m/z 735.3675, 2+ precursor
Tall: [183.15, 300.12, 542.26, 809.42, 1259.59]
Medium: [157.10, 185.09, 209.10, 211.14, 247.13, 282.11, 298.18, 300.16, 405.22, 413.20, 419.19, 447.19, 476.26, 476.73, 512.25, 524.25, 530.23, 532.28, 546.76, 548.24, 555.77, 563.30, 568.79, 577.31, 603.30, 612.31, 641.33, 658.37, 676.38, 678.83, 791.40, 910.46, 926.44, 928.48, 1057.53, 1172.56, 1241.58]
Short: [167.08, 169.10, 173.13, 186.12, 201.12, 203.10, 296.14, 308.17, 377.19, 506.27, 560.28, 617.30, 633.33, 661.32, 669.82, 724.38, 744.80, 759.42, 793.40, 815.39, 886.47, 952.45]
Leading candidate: LPSDFTPAVHASLD
Confidence: secure, 99%
Not ruled out: none
Mods: none
Chemical formula: C66H100N16O22
Theoretical neutral mass: 1468.7198 Da
Precursor error: +0.4 ppm
Share of listed intensity explained: 77%
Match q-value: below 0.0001
Order not fixed by the main ion series: P7-A8, H10-A11, L13-D14
Assignments: internal PS-28 at 157.10 | internal PS-18 at 167.08 | internal PA at 169.10 | internal SL-28 at 173.13 | a2 at 183.15 | internal PS at 185.09 | internal SL at 201.12 | internal HA at 209.10 | b2 at 211.14 | y2 at 247.13 | internal PSD-18 at 282.11 | internal HAS at 296.14 | b3 at 298.18 | internal PSD at 300.12 | internal AVH at 308.17 | internal PAVH at 405.22 | b4 at 413.20 | internal PSDF at 447.19 | internal PAVHA at 476.26 | y5-18 at 524.25 | a5 at 532.28 | y5 at 542.26 | internal PSDFT at 548.24 | b5 at 560.28 | internal PAVHAS at 563.30 | b11(2+) at 568.79 | b12-18(2+) at 603.30 | b12(2+) at 612.31 | a6 at 633.33 | y6 at 641.33 | b6 at 661.32 | y13-18(2+) at 669.82 | y13(2+) at 678.83 | y8-18 at 791.40 | y8 at 809.42 | y9 at 910.46 | b9 at 928.48 | y10 at 1057.53 | y11 at 1172.56 | y12-18 at 1241.58 | y12 at 1259.59

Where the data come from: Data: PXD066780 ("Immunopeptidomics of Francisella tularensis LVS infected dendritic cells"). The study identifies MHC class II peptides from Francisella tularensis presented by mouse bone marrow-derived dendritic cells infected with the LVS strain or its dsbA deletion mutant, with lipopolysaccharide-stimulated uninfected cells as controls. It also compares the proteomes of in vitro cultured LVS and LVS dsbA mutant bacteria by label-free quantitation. There was no protease digestion in this experiment. Data were collected on Q Exactive.